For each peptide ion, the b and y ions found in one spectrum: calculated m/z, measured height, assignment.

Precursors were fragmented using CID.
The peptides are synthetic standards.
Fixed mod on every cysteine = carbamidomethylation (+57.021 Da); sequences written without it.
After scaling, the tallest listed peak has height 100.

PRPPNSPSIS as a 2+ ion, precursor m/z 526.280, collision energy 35
219.134	2	y2
254.161	51	b2
351.214	1	b3
373.701	2	b7 2+
403.219	18	y4
417.217	16	b8 2+
448.267	2	b4
473.759	100	b9 2+
477.754	1	y9 2+
490.251	5	y5
562.310	5	b5
649.342	17	b6
798.399	70	y8
833.426	9	b8
946.510	2	b9

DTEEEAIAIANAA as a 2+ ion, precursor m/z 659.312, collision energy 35
275.135	4	y3
346.172	29	y4
459.256	21	y5
475.167	5	b4
530.293	81	y6
604.210	14	b5
643.377	16	y7
675.247	16	b6
714.414	15	y8
788.331	100	b7
843.457	7	y9
859.368	38	b8
972.500	86	y10
1043.489	12	b10
1101.542	2	y11
1157.532	4	b11
1228.569	1	b12

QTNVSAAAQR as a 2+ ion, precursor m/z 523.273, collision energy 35
230.114	6	b2
303.178	6	y2
374.215	21	y3
443.225	9	b4
445.252	27	y4
516.289	21	y5
603.321	100	y6
702.389	9	y7
816.432	12	y8

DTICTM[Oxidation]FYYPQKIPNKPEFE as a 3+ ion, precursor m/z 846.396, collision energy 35
295.129	2	y2
330.166	2	b3
430.711	5	y7 2+
490.197	3	b4
521.224	6	y4
551.301	4	y9 2+
591.244	2	b5
615.330	1	y10 2+
649.319	3	y5
663.856	46	y11 2+
738.280	5	b6
745.388	51	y12 2+
763.362	3	y6
782.844	6	b12 2+
826.920	18	y13 2+
860.415	72	y7
885.348	2	b7
900.454	22	y14 2+
973.499	15	y8
1024.495	47	y16 2+
1048.411	11	b8
1057.508	1	b17 2+
1101.594	2	y9
1104.511	100	y17 2+
1122.029	3	b18 2+
1161.053	19	y18 2+
1195.563	10	b19 2+
1211.475	13	b9
1326.705	1	y11
1436.586	2	b11
1677.765	2	b13

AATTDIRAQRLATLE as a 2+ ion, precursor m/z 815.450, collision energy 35
529.309	3	y9 2+
542.797	4	b10 2+
585.851	100	y10 2+
599.339	1	b11 2+
634.857	3	b12 2+
643.365	3	y11 2+
685.381	4	b13 2+
693.889	1	y12 2+
702.414	3	y6
729.389	4	b7
741.923	11	b14 2+
744.412	1	y13 2+
779.931	1	y14 2+
830.473	2	y7
901.510	9	y8
928.485	2	b9
1268.707	1	b12

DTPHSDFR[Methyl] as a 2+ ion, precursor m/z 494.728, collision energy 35
189.135	2	y1
217.082	2	b2
336.203	82	y2
338.164	11	y5 2+
386.690	100	y6 2+
437.214	23	y7 2+
451.230	5	y3
538.262	12	y4
653.253	41	b6
675.321	5	y5
772.374	10	y6

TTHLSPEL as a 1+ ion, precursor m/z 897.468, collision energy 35
340.162	14	b3
358.197	3	y3
445.229	9	y4
453.246	28	b4
540.278	100	b5
558.313	1	y5
637.330	4	b6
695.372	26	y6
766.373	21	b7

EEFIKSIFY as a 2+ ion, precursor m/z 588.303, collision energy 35
182.081	35	y1
259.092	9	b2
329.150	91	y2
406.161	8	b3
424.232	2	b7 2+
442.234	6	y3
459.260	14	y7 2+
497.766	15	b8 2+
519.245	8	b4
529.266	12	y4
647.340	2	b5
657.361	100	y5
734.372	3	b6
770.445	20	y6
847.456	15	b7
917.513	25	y7
994.524	27	b8
1046.556	2	y8

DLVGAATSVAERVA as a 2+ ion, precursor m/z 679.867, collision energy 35
229.118	1	b2
328.187	2	b3
345.224	4	y3
385.208	1	b4
452.248	1	y9 2+
456.245	4	b5
474.267	6	y4
516.278	2	y11 2+
527.282	5	b6
545.304	8	y5
565.812	4	y12 2+
585.809	100	b12 2+
622.354	10	y13 2+
628.330	11	b7
635.344	43	b13 2+
644.373	9	y6
715.362	3	b8
731.405	4	y7
814.430	4	b9
832.452	5	y8
885.468	3	b10
903.489	4	y9
1014.510	4	b11
1031.548	5	y11
1170.611	10	b12

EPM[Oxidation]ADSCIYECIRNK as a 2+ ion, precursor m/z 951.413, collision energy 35
417.257	25	y3
530.341	18	y4
560.202	7	b5
671.816	96	y10 2+
690.372	61	y5
729.329	7	y11 2+
764.848	4	y12 2+
807.265	7	b7
819.414	46	y6
821.339	7	b13 2+
838.365	43	y13 2+
878.360	14	b14 2+
886.892	100	y14 2+
920.349	93	b8
982.477	54	y7
1083.412	7	b9
1095.562	14	y8
1212.455	14	b10
1255.592	7	y9
1342.624	71	y10
1457.651	7	y11
1485.569	7	b12
1528.688	7	y12